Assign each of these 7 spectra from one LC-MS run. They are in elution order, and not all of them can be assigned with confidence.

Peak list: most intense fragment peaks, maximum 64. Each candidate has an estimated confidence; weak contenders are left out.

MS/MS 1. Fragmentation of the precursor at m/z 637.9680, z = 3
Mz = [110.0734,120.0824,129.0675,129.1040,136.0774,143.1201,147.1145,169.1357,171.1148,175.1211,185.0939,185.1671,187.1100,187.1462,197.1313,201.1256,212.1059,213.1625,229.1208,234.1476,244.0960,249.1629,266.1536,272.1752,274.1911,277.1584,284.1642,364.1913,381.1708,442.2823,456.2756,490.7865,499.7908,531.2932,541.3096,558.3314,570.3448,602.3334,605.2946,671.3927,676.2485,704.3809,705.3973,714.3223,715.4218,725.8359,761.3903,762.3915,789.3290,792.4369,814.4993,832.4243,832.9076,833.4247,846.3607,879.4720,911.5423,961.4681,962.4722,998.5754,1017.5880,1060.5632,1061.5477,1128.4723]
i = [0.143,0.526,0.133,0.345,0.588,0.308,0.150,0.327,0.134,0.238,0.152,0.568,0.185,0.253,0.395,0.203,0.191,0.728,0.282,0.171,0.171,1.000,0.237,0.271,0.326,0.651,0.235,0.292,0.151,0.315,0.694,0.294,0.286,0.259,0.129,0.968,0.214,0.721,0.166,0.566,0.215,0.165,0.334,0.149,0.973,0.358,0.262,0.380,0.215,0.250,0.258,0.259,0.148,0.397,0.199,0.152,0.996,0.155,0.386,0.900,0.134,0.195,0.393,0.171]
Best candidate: M(+15.99)FHEDIGADSSFPNLSK via the M+1 peak (confidence 85%) / MFH(+15.99)EDIGADSSFPNLSK via the M+1 peak (confidence 10%)
Positional isomers that this scan does not fully resolve.
Molecular formula: C83H123N21O29S; Intensity explained: 17%
Peak identities (top candidate): 147.1145 (y1), 234.1476 (y2), 558.3314 (y5), 705.3973 (y6), 792.4369 (y7), 879.4720 (y8), 676.2485 (b5), 789.3290 (b6), 846.3607 (b7), 129.1040 (y1-H2O), 541.3096 (y5-NH3), 110.0734 (immonium H), 120.0824 (immonium F)

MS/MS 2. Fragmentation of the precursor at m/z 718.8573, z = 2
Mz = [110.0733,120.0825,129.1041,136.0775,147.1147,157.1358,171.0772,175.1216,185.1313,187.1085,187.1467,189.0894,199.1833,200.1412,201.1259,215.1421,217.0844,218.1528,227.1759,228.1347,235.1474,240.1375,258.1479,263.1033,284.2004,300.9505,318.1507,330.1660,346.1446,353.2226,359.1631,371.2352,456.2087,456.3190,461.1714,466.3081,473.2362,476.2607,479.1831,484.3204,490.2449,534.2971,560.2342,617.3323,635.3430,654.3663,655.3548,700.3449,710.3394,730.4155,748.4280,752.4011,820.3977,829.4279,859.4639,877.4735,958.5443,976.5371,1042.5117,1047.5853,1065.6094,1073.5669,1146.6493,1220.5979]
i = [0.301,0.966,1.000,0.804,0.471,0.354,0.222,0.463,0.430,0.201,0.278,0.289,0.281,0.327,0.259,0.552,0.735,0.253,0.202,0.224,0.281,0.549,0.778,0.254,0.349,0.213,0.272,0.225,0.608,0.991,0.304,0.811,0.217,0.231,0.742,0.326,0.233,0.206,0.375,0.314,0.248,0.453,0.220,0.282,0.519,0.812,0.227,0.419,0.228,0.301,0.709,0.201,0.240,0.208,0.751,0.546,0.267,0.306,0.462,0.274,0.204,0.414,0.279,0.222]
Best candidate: TDFD(-18.01)VELTSAGTAK (confidence 75%) / TDFDVE(-18.01)LTSAGTAK (confidence 10%)
Positional isomers that this scan does not fully resolve.
Peak identities (top candidate): 147.1147 (y1), 218.1528 (y2), 534.2971 (y6), 635.3430 (y7), 748.4280 (y8), 877.4735 (y9), 976.5371 (y10), 1073.5669 (y11), 217.0844 (b2), 461.1714 (b4), 129.1041 (y1-H2O), 200.1412 (y2-H2O), 201.1259 (y2-NH3), 617.3323 (y7-H2O), 730.4155 (y8-H2O), 859.4639 (y9-H2O), 346.1446 (b3-H2O), 189.0894 (a2), 710.3394 (prec-NH3^2), 120.0825 (immonium F)

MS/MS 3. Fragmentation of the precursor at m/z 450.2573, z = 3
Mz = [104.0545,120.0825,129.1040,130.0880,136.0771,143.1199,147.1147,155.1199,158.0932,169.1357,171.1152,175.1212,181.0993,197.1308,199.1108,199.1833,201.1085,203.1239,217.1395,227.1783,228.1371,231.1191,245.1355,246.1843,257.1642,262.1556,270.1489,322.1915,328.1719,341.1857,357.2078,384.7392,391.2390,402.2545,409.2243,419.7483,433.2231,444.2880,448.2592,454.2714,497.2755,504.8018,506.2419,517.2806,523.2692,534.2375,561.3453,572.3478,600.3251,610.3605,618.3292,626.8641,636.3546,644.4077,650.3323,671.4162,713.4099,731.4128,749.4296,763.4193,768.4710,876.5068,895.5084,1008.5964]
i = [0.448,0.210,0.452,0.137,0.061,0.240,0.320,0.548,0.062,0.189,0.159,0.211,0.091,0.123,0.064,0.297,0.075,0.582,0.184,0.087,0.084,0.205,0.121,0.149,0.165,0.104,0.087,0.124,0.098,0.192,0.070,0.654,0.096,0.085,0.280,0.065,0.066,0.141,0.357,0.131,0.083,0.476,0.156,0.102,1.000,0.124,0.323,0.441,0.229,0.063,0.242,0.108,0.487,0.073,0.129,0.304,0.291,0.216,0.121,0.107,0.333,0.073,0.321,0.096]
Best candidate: MKPTAALLNFSR (confidence 99%)
Molecular formula: C60H101N17O16S; Intensity explained: 29%
Peak identities: 175.1212 (y1), 262.1556 (y2), 409.2243 (y3), 523.2692 (y4), 636.3546 (y5), 600.3251 (b6), 713.4099 (b7), 357.2078 (b7^2), 158.0932 (y1-NH3), 506.2419 (y4-NH3), 270.1489 (internal PTA), 341.1857 (internal PTAA), 454.2714 (internal PTAAL), 104.0545 (immonium M), 120.0825 (immonium F)

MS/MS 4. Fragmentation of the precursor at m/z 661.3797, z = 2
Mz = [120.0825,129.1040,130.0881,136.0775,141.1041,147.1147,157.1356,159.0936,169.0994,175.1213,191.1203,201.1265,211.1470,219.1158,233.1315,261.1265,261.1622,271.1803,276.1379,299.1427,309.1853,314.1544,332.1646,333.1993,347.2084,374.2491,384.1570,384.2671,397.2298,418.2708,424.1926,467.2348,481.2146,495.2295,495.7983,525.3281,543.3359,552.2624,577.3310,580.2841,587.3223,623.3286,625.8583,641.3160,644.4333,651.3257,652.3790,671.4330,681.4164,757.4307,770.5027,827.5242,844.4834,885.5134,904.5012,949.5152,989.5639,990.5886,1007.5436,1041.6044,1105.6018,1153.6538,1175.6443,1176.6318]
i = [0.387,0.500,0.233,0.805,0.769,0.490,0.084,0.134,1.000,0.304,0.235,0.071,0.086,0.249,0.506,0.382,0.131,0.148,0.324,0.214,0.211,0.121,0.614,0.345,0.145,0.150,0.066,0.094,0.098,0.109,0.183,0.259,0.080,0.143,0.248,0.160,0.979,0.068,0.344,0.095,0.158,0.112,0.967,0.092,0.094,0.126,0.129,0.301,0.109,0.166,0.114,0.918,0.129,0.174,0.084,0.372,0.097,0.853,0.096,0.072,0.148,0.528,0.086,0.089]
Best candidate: APYYGVKPLWK (confidence 99%)
Molecular formula: C67H96N14O14; Intensity explained: 72%
Peak identities: 147.1147 (y1), 333.1993 (y2), 543.3359 (y4), 671.4330 (y5), 770.5027 (y6), 827.5242 (y7), 990.5886 (y8), 495.7983 (y8^2), 1153.6538 (y9), 577.3310 (y9^2), 625.8583 (y10^2), 169.0994 (b2), 332.1646 (b3), 495.2295 (b4), 651.3257 (b6), 989.5639 (b9), 1175.6443 (b10), 129.1040 (y1-H2O), 130.0881 (y1-NH3), 525.3281 (y4-H2O), 314.1544 (b3-H2O), 141.1041 (a2), 467.2348 (a4), 623.3286 (a6), 211.1470 (internal PL), 233.1315 (internal PY-CO), 261.1265 (internal PY), 384.1570 (internal YYG), 397.2298 (internal PLW), 424.1926 (internal PYY), 481.2146 (internal PYYG), 580.2841 (internal PYYGV), 136.0775 (immonium Y), 159.0936 (immonium W)

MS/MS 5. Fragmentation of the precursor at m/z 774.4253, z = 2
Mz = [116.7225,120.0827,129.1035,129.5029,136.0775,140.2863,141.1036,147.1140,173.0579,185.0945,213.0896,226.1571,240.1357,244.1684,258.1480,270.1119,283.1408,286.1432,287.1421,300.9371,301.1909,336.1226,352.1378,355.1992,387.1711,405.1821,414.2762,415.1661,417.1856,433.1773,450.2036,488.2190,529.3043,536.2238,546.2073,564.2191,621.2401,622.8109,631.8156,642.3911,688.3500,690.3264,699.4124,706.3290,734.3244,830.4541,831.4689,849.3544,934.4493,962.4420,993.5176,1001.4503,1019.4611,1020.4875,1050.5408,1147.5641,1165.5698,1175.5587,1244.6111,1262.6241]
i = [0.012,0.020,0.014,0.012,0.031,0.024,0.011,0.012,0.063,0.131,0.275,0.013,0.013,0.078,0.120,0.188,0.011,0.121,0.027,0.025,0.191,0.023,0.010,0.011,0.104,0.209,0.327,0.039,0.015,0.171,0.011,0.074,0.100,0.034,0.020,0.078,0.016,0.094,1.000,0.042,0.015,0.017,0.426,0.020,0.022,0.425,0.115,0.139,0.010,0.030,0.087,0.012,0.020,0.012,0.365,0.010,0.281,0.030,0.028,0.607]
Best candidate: no confident match

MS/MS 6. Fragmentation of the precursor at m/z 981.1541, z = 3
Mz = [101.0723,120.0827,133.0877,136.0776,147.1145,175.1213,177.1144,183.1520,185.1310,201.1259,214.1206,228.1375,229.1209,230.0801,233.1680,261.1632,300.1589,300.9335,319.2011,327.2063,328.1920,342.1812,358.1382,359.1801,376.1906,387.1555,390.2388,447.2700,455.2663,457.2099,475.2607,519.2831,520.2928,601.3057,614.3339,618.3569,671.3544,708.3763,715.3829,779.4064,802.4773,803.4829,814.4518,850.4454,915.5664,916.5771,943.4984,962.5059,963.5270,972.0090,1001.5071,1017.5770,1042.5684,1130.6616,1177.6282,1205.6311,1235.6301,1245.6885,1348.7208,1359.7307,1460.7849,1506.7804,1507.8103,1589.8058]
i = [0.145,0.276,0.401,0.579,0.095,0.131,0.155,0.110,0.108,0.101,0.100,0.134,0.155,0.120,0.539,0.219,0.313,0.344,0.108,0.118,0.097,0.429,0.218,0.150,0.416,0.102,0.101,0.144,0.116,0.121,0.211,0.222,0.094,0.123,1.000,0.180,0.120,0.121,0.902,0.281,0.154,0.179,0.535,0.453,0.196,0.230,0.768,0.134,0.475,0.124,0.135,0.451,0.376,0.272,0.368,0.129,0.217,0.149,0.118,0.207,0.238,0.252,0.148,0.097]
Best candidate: LMNLEASLEFLNDDEYVEVTPENVR via the M+2 peak (confidence 85%)
Molecular formula: C128H199N31O46S; Intensity explained: 33%
Peak identities: 175.1213 (y1), 614.3339 (y5), 715.3829 (y6), 814.4518 (y7), 943.4984 (y8), 1042.5684 (y9), 1205.6311 (y10), 359.1801 (b3), 601.3057 (b5), 1001.5071 (b9), 328.1920 (internal VEV), 120.0827 (immonium F), 136.0776 (immonium Y)

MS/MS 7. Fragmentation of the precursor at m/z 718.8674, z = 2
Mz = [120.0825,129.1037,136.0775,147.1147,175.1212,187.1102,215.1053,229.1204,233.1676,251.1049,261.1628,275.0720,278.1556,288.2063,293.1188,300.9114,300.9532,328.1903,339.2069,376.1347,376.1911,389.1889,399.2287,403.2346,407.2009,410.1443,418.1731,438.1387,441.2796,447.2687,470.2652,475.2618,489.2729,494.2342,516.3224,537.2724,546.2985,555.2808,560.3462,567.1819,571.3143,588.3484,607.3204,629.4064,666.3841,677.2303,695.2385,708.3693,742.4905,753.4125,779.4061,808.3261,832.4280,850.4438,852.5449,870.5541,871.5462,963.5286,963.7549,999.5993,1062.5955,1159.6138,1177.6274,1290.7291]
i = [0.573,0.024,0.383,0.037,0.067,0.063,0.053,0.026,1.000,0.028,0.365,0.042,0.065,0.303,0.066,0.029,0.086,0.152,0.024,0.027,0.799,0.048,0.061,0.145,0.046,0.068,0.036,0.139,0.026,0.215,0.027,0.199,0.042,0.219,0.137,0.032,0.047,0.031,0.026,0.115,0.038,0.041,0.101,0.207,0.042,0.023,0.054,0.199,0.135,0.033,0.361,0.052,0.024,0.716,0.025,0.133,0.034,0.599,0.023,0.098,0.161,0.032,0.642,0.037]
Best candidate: (+27.99)-MDYEQLLIDLR (confidence 85%)
Molecular formula: C63H101N15O21S; Intensity explained: 22%
Peak identities: 175.1212 (y1), 288.2063 (y2), 403.2346 (y3), 516.3224 (y4), 629.4064 (y5), 742.4905 (y6), 870.5541 (y7), 999.5993 (y8), 275.0720 (b2), 438.1387 (b3), 567.1819 (b4), 695.2385 (b5), 808.3261 (b6), 852.5449 (y7-H2O), 677.2303 (b5-H2O), 410.1443 (a3), 136.0775 (immonium Y)

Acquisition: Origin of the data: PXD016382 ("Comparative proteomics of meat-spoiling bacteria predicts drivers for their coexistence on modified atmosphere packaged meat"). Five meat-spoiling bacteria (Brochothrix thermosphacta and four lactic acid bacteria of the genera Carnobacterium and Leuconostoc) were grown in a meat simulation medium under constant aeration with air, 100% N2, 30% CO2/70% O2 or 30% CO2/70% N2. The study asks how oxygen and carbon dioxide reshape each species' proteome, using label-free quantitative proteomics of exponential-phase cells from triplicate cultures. Sample details: material: bacterial cells; medium: meat simulation medium; time: exponential growth phase. Proteolytic enzyme: trypsin. Tandem mass spectra were obtained on Q Exactive HF-X by means of HCD fragmentation.